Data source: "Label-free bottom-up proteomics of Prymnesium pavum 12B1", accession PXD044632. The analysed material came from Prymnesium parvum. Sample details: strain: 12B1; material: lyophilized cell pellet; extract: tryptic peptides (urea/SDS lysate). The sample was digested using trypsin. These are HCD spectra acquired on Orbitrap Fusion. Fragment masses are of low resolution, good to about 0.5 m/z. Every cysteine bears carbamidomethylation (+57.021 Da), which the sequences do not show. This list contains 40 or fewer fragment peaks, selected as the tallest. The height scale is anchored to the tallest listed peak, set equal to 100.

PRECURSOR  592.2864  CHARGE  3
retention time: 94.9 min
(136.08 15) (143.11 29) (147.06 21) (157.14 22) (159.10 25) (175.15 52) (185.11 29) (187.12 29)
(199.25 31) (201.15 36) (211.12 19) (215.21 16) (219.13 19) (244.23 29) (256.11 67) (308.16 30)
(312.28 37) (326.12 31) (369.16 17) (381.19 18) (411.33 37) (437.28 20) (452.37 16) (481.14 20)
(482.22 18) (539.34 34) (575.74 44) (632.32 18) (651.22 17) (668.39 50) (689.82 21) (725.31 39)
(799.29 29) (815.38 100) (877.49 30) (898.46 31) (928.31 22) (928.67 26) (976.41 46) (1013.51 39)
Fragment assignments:
175.15  y1 +R
312.28  y2 +H
411.33  y3 +V
539.34  y4 +Q
668.39  y5 +E
799.29  y6 +M
898.46  y7 +V
1013.51  y8 +D
575.74  y9++ +H
632.32  y10++ +I
689.82  y11++ +D
725.31  y12++ +A
326.12  b3 +(pyro)-QTL
877.49  b8
976.41  b9 +V
308.16  b3-H2O
185.11  a2
369.16  a4
Ranked matches:
- (pyro)-QTLADIHDVMEQVHR (prob. 99%)
Elemental formula: C75H119N23O25S | Calculated monoisotopic mass: 1773.8468 Da | Precursor mass error: -5.3 ppm | Share of listed intensity explained: 50% | Backbone bonds with an ion: 12 of 14 | Stretches of unproven order: Q1-L3